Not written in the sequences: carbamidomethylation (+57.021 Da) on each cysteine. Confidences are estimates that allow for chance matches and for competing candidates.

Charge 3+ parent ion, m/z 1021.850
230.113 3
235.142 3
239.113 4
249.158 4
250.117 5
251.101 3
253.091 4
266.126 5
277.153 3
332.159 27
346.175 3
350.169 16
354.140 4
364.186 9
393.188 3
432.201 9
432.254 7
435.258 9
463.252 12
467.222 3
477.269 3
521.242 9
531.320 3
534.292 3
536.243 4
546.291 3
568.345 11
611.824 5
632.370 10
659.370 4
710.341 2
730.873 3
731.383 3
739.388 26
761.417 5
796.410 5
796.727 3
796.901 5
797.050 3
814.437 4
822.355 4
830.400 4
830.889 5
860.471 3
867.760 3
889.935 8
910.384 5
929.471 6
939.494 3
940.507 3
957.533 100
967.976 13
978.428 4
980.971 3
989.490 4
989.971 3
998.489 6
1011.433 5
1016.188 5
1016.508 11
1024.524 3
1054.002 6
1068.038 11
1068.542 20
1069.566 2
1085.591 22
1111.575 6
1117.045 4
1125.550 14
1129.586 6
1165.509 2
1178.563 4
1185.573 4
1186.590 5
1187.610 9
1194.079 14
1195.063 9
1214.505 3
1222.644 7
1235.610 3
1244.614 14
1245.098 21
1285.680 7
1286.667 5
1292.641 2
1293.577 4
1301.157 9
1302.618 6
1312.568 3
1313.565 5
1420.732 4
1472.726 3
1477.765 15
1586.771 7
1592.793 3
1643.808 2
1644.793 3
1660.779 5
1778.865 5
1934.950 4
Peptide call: VSYILTHDSIGVGEDGPTHQPVETVSGLR (secure)
Elemental formula: C133H211N37O46
Bonds covered: 21 of 28
Identified fragments:
957.533,y9
332.159,b3-H2O
739.388,y14^2+
1085.591,y10
1068.542,y21^2+ isotope
350.169,b3
1477.765,y14
1125.550,y22^2+
1194.079,y23^2+
1244.614,y24^2+
967.976,y19^2+
463.252,b4
1068.038,y21^2+
1016.508,b9
632.370,y6
1301.157,y25^2+
435.258,a4
364.186,internal-SYI
889.935,y17^2+
1222.644,y11
1586.771,b15
1285.680,b12
432.254,y4
929.471,b8
998.489,b9-H2O
1054.002,b20^2+
1129.586,b10
1111.575,b10-H2O
1016.188,precursor-NH3^3+
1186.590,b11
761.417,y7
1778.865,y17
266.126,internal-HQ
611.824,y11^2+
796.901,y15^2+
814.437,b7
1117.045,y22-NH3^2+
253.091,internal-HD
659.370,b6-H2O
1185.573,y23-NH3^2+
249.158,internal-YI-CO
1420.732,y13
354.140,internal-THD
239.113,internal-TH
1934.950,y19
477.269,internal-SYIL
989.971,b19^2+
1592.793,y15
980.971,b19-H2O^2+
940.507,y9-NH3
251.101,internal-SY
534.292,y10-H2O^2+
467.222,internal-LTHD
860.471,y8
531.320,y5
277.153,internal-YI
1024.524,y20^2+
393.188,internal-GPTH
730.873,y14-NH3^2+
346.175,internal-SYI-H2O
1235.610,y24-H2O^2+
1292.641,y25-NH3^2+
1643.808,b16

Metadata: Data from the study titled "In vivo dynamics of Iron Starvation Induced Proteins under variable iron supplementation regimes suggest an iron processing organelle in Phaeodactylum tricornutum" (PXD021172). The sample originates from Phaeodactylum tricornutum. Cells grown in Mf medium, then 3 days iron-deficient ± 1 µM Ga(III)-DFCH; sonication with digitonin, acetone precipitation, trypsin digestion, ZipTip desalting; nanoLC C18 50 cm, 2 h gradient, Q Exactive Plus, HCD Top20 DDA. Recorded for this sample: material: cells. Proteolytic enzyme: trypsin. The spectra were recorded on Q Exactive Plus.